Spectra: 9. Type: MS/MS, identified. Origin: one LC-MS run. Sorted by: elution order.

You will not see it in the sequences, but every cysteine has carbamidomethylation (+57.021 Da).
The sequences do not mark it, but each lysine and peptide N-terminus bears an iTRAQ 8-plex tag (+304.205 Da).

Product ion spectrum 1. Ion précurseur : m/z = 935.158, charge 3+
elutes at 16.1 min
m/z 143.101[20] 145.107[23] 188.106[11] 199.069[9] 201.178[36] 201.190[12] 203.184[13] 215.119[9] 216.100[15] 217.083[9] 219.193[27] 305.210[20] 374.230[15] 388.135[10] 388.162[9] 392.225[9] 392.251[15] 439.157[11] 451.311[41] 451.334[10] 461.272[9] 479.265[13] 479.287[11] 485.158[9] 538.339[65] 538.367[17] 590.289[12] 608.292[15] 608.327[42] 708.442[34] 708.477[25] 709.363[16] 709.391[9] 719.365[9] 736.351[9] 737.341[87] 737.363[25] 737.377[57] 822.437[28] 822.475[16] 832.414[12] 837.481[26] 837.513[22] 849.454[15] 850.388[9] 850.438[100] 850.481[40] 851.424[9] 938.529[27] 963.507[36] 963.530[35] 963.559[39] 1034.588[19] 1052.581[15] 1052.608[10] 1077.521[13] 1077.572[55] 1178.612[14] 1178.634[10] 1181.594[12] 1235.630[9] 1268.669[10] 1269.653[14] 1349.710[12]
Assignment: SSEEIINTGNDASENTEGLSK
How sure: near certain
Other contenders: none found
Bonds covered: 16 of 20
Neutral mass: 2802.452 Da
Order taken from the database: S2-E3, D11-A12, S13-E14, G18-L19
Annotation: 199.07 [int SE-H2O], 217.08 [int SE], 305.21 [cleaved tag], 392.25 [b1], 451.31 [y1], 461.27 [b2-H2O], 538.34 [y2], 608.33 [b3], 708.44 [y4], 709.36 [a4], 719.37 [b4-H2O], 737.36 [b4], 837.51 [y5], 850.44 [b5], 938.53 [y6], 963.53 [b6], 1034.59 [y7-H2O], 1052.58 [y7], 1077.57 [b7], 1178.61 [b8], 1235.63 [b9], 1268.67 [y9], 1349.71 [b10]

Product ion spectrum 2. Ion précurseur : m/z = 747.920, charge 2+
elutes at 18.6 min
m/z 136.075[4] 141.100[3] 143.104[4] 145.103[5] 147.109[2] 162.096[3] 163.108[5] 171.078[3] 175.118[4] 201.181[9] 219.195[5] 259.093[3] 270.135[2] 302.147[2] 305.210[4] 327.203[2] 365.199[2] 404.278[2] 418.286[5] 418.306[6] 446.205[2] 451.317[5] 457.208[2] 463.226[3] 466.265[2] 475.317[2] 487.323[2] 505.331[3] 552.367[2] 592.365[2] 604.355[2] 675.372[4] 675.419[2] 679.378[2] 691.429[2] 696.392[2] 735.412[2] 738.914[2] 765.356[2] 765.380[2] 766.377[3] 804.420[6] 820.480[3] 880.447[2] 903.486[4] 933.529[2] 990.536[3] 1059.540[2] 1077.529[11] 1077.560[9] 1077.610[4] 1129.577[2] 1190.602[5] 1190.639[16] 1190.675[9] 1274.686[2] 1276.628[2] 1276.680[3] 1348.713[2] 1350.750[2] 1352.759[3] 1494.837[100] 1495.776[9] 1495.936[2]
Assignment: ISSVELVGSGSR
How sure: near certain
Other contenders: none found
Bonds covered: 7 of 11
Neutral mass: 1493.825 Da
Order taken from the database: L6-V7, G8-S11
Annotation: 175.12 [y1], 302.15 [y3-NH3], 305.21 [cleaved tag], 446.21 [y5-NH3], 463.23 [y5], 487.32 [b2-H2O], 505.33 [b2], 592.37 [b3], 675.37 [y7], 691.43 [b4], 738.91 [parent-H2O++], 804.42 [y8], 820.48 [b5], 903.49 [y9], 990.54 [y10], 1059.54 [y11-H2O], 1077.56 [y11], 1494.84 [parent]

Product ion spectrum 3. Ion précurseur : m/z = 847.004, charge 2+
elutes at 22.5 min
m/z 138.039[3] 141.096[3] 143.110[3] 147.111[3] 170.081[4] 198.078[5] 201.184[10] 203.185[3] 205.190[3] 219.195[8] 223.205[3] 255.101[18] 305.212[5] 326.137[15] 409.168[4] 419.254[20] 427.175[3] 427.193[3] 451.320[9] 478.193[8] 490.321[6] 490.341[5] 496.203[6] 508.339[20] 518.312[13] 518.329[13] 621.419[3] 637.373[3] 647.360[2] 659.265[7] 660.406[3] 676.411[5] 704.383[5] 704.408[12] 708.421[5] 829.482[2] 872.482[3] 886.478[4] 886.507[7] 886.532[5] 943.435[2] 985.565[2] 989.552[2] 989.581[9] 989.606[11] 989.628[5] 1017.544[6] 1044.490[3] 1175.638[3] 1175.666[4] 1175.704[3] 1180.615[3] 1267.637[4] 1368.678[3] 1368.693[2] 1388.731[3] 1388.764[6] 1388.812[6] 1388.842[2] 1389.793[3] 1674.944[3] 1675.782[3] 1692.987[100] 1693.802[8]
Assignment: NVWPAIAEGK
How sure: near certain
Other contenders: none found
Bonds covered: 8 of 9
Neutral mass: 1691.993 Da
Order taken from the database: P4-A5
Annotation: 305.21 [cleaved tag], 419.25 [b1], 451.32 [y1], 490.32 [a2], 508.34 [y2], 518.33 [b2], 637.37 [y3], 676.41 [a3], 704.41 [b3], 708.42 [y4], 872.48 [b5], 985.57 [b6], 989.58 [y7], 1175.67 [y8], 1692.99 [parent]

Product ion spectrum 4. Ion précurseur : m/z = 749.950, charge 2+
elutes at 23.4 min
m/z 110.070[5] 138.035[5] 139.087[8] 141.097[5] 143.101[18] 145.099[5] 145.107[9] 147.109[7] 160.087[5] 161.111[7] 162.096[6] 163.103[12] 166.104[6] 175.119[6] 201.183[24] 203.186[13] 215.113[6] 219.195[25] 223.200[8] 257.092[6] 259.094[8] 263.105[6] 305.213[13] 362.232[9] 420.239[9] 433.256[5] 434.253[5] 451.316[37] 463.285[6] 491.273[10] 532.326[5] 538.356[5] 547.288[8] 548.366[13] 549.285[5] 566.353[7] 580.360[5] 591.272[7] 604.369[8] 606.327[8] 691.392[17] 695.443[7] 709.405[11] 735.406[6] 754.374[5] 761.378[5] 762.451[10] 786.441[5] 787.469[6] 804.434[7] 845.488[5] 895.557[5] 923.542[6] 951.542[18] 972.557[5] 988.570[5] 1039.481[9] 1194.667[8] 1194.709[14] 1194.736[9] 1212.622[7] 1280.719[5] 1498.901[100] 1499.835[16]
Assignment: GELSIFPK
How sure: near certain
Other contenders: none found
Bonds covered: 7 of 7
Neutral mass: 1497.885 Da
Order taken from the database: none
Annotation: 305.21 [cleaved tag], 362.23 [b1], 451.32 [y1], 463.29 [a2], 491.27 [b2], 548.37 [y2], 604.37 [b3], 691.39 [b4], 695.44 [y3], 895.56 [y5], 923.54 [a6], 951.54 [b6], 1498.90 [parent]

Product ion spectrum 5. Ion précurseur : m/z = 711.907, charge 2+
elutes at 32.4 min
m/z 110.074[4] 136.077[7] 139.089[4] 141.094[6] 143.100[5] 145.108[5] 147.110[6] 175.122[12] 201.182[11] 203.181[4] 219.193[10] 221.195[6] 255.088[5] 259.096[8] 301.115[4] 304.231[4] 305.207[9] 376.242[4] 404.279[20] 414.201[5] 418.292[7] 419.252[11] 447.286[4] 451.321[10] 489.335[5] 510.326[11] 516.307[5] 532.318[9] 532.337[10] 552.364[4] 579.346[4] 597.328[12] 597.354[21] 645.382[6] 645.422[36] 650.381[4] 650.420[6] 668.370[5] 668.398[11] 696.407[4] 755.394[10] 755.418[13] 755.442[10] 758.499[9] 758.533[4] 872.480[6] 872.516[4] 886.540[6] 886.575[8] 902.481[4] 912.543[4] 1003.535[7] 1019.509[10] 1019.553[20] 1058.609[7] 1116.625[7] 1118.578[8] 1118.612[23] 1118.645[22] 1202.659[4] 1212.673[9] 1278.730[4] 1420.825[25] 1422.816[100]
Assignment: VFVQEVLER
How sure: very likely
Other contenders: none found
Bonds covered: 5 of 8
Neutral mass: 1421.799 Da
Order taken from the database: Q4-E5, V6-E8
Annotation: 175.12 [y1], 404.28 [b1], 516.31 [y4], 650.42 [b3], 755.39 [y6-H2O], 872.48 [y7], 1019.55 [y8], 1422.82 [parent]

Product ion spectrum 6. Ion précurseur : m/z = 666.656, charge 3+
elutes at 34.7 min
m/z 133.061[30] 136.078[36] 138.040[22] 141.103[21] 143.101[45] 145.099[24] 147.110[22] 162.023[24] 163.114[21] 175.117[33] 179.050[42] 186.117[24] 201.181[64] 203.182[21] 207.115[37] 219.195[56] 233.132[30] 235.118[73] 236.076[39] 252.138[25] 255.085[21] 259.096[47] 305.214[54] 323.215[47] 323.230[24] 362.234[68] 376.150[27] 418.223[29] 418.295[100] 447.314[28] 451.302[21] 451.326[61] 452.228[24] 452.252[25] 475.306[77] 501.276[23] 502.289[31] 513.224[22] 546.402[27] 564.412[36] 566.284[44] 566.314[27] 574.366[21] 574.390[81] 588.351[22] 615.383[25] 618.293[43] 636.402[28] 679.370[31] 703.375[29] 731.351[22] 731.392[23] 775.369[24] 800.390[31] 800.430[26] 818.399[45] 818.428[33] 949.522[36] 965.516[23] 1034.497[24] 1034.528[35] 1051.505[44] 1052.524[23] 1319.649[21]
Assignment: M(+15.99)NIPATQFGNWGWR
How sure: very likely
Other contenders: none found
Bonds covered: 6 of 13
Neutral mass: 1996.946 Da
Order taken from the database: P4-F8, G9-W11, G12-W13
Annotation: 175.12 [y1], 305.21 [cleaved tag], 418.22 [y3], 452.25 [b1], 566.28 [b2], 615.38 [b3-CH4SO], 679.37 [b3], 775.37 [y6], 1319.65 [y11]

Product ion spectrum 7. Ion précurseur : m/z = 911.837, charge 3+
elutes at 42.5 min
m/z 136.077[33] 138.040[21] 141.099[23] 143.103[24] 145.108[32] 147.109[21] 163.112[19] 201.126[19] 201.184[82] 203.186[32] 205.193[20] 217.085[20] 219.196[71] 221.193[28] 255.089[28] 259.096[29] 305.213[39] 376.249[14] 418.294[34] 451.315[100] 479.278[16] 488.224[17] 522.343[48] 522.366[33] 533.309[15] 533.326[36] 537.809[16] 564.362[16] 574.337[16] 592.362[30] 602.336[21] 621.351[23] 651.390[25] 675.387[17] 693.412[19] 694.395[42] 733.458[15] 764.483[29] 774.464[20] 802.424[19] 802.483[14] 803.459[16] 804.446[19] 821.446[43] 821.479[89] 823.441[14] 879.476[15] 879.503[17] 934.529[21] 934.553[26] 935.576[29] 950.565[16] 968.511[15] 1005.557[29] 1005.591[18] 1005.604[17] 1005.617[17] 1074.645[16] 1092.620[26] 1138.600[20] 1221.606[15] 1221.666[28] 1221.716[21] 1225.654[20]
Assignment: SSLTQLASEISSSSTADIEAK
How sure: near certain
Other contenders: none found
Bonds covered: 11 of 20
Neutral mass: 2732.489 Da
Order taken from the database: S1-S2, Q5-L6, I10-S12, S13-A16, I18-A20
Annotation: 305.21 [cleaved tag], 451.32 [y1], 479.28 [b2], 564.36 [a3], 592.36 [b3], 693.41 [b4], 764.48 [y4], 803.46 [b5-H2O], 804.45 [b5-NH3], 879.50 [y5], 934.55 [b6], 1005.59 [b7], 1092.62 [b8], 1221.67 [b9], 1225.65 [y9]

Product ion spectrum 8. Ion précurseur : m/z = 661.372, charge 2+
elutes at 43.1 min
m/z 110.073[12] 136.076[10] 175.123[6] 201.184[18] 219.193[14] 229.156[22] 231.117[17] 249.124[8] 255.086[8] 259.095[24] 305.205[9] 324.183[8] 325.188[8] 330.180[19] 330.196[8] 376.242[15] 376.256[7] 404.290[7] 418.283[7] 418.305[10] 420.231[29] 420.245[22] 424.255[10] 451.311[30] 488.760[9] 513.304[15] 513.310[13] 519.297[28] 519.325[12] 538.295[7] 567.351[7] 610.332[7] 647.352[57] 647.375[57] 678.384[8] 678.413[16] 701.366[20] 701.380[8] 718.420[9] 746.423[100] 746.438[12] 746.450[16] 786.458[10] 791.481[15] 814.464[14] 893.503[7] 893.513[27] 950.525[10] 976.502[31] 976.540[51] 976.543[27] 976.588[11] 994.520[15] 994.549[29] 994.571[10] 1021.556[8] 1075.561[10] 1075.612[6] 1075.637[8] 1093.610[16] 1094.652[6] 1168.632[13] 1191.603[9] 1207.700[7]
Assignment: DVQVFTVLP
How sure: near certain
Other contenders: none found
Bonds covered: 6 of 8
Neutral mass: 1320.729 Da
Order taken from the database: V2-Q3, L8-P9
Annotation: 229.16 [y2], 420.25 [b1], 647.38 [b3], 746.44 [b4], 893.50 [b5], 976.54 [b6-H2O], 994.55 [b6], 1075.61 [b7-H2O], 1093.61 [b7]

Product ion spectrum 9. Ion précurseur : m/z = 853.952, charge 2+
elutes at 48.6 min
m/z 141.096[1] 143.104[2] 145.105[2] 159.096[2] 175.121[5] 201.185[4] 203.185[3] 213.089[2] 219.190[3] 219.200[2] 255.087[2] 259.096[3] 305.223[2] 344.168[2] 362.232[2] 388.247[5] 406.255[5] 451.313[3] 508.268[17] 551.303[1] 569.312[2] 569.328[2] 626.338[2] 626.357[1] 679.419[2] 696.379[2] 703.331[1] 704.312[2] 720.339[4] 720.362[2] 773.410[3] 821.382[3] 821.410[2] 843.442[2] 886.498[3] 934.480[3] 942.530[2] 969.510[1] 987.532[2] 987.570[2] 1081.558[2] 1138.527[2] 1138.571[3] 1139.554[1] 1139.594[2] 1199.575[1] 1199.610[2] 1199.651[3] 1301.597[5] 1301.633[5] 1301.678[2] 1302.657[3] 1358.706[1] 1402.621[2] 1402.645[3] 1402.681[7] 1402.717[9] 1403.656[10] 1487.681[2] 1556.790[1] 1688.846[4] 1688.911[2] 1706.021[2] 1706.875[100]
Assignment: TYGFLTPDFWR
How sure: near certain
Other contenders: none found
Bonds covered: 8 of 10
Neutral mass: 1705.889 Da
Order taken from the database: P7-D8, F9-W10
Annotation: 175.12 [y1], 344.17 [y2-NH3], 406.26 [b1], 508.27 [y3], 551.30 [b2-H2O], 569.33 [b2], 626.34 [b3], 703.33 [y5-NH3], 720.34 [y5], 773.41 [b4], 821.38 [y6], 886.50 [b5], 934.48 [y7], 987.53 [b6], 1081.56 [y8], 1138.57 [y9], 1199.61 [b8], 1301.63 [y10], 1706.88 [parent]

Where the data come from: Species: Arachis hypogaea. iTRAQ-labelled peptides pooled, fractionated by high-pH (pH 9.8) reversed-phase HPLC on a Prominence system, fractions analysed on a TripleTOF 5600. Sample details: run type: fraction series; material: shell; extract: high-pH reversed-phase peptide fraction; itraq channels: mixed treatment conditions. Proteolytic enzyme: trypsin. Acquired on TripleTOF 5600.